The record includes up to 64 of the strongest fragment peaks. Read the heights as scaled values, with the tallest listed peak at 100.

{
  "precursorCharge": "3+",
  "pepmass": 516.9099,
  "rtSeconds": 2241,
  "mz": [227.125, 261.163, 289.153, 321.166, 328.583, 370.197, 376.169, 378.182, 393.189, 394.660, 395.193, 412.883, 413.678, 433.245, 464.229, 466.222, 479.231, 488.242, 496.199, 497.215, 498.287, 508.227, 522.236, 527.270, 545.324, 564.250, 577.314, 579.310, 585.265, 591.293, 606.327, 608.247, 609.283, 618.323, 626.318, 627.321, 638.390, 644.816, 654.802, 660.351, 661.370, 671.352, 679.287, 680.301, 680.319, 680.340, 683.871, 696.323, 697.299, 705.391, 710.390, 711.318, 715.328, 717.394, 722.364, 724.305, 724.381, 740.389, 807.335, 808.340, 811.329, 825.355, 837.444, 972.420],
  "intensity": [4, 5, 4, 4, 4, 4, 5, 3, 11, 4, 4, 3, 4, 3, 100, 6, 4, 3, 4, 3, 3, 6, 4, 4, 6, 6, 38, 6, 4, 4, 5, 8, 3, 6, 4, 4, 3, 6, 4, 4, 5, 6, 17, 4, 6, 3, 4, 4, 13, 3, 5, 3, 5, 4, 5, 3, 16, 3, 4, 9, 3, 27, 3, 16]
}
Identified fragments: y(3)-NH3+ at 376.169, y(3)+ at 393.189, y(4)+ at 464.229, int(LDHM) at 497.215, y(5)+ at 577.314, b(5)-H2O+ at 608.247, b(6)-H2O+ at 679.287, b(6)+ at 697.299, y(6)+ at 724.381, b(7)+ at 825.355, b(8)+ at 972.420
Possible sequences:
1. ELDHMAQFLAMSR (90%)
Mods: none | Elemental formula: C66H105N19O20S2 | Mass error: -9.4 ppm | Explained intensity: 53% | Cleavages seen: 5 of 12 | Protein match: Xylose isomerase (xylA, A0A444VT62) | Observed mass: 1547.708 Da

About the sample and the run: Species of origin: Flavobacterium sp. F52. Experimental condition: strain: DSM2064 (UW101); material: whole cells; medium: minimal A medium with xyloglucan. The proteins had been digested by trypsin. What were the spectra measured on? Orbitrap Fusion.